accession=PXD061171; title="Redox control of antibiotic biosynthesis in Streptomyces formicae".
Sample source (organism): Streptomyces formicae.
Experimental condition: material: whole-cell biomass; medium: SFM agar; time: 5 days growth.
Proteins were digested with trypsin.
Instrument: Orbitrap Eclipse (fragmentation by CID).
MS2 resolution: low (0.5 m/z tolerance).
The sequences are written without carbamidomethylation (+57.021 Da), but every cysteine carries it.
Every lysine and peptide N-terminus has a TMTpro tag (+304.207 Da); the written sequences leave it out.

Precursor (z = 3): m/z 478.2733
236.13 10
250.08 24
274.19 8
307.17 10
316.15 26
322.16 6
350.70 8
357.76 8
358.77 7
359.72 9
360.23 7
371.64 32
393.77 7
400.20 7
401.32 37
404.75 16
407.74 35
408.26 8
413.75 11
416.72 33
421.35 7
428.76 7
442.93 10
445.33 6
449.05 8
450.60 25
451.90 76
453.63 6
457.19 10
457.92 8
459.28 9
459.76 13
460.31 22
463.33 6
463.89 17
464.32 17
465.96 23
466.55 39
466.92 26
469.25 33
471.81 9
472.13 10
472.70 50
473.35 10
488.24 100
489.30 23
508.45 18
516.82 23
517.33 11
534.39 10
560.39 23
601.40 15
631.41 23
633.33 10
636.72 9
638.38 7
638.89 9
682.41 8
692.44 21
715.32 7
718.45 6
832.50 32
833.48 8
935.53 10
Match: AIAASNISPER (very high, 99%)
Modified residues: only the fixed ones
Precursor mass error: -1.8 ppm
Cleavages seen: 6 of 10
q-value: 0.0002
Neutral mass: 1431.798 Da
Residues whose order the peaks leave open: A1-A3, P9-R11
Fragment assignments: 350.70 = b_5-18(2+) | 359.72 = b_5(2+) | 401.32 = y_3 | 407.74 = b_6-18(2+) | 416.72 = b_6(2+) | 488.24 = y_4 | 516.82 = b_8(2+) | 560.39 = b_3 | 601.40 = y_5 | 631.41 = b_4 | 715.32 = y_6 | 718.45 = b_5 | 832.50 = b_6 | 833.48 = b_6 isotope